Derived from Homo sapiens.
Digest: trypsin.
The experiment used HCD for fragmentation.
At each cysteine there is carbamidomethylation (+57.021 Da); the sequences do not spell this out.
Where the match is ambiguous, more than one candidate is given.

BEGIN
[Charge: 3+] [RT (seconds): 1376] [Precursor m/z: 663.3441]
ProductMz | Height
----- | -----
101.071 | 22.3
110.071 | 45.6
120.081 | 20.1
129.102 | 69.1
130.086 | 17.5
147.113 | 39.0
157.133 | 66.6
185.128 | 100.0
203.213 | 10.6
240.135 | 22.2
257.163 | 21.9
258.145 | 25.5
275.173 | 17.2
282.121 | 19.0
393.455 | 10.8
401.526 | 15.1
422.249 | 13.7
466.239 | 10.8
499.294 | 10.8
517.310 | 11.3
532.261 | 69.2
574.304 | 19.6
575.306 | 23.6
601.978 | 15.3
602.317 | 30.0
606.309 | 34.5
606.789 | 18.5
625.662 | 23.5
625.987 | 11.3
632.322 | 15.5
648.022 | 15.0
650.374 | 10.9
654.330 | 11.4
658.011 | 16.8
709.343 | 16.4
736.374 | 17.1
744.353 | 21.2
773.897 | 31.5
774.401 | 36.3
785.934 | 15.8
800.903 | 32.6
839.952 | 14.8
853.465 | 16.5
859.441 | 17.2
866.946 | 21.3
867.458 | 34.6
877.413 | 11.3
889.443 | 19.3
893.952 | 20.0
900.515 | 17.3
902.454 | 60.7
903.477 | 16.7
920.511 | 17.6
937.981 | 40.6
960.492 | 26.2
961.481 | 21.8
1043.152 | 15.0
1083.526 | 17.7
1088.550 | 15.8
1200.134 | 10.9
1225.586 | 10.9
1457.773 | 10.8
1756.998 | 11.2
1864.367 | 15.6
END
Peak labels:
  101.071 immonium Q
  110.071 immonium H
  129.102 y1-18
  130.086 y1-17
  147.113 y1
  157.133 a2
  185.128 b2
  257.163 y2-18
  258.145 y2-17
  275.173 y2
  499.294 y4-18
  517.310 y4
  601.978 y16(3+)
  602.317 y16(3+) isotope
  632.322 y5
  650.374 b7
  736.374 b14(2+)
  744.353 y6-17
  773.897 y13(2+)
  774.401 y13(2+) isotope
  800.903 b15(2+)
  866.946 y15(2+)
  889.443 y7
  893.952 y16-17(2+)
  900.515 b9
  902.454 y16(2+)
  937.981 y17(2+)
  1088.550 y9
  1225.586 y10
Proposed sequence: LAASVHALHQAQEDELQK (prob. 99%)
Monoisotopic mass: 1987.0123 Da
Cleavages seen: 13 of 17
Source protein: Arf-GAP with SH3 domain, ANK repeat and PH domain-containing protein 3 (ASAP3, Q8TDY4)
Protein's organism: Homo sapiens
Residues the ladder does not order: S4-V5, H6-A7, Q10-A11, Q12-E13